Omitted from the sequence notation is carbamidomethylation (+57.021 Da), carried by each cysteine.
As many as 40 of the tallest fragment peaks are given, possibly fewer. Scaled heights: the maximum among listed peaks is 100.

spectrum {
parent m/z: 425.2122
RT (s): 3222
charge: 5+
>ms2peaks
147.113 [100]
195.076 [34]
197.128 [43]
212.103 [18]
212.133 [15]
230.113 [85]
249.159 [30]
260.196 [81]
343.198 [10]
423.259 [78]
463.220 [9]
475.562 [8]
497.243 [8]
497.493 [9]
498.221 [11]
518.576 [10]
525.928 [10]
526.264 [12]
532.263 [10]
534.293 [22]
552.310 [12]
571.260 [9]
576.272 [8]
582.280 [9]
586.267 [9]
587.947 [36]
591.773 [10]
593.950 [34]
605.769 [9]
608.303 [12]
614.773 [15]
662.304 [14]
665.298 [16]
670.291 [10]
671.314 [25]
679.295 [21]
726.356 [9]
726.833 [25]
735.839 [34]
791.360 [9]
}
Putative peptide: TQLGEDHEKTKESSEYLK
Estimated probability: 0.90
Formula: C90H144N24O35
Calculated monoisotopic mass: 2121.0226 Da
Mass error: +1.0 ppm
Observed mass: 2121.025 Da
Fragment matches: 147.113 y1; 212.103 b2-H2O; 212.133 y3^2; 230.113 b2; 260.196 y2; 343.198 b3; 423.259 y3; 534.293 y4-H2O; 593.950 y15^3

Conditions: Species listed for the study: Homo sapiens and Mus musculus. The protein sample was treated with trypsin for digestion. Spectrometer: Q Exactive.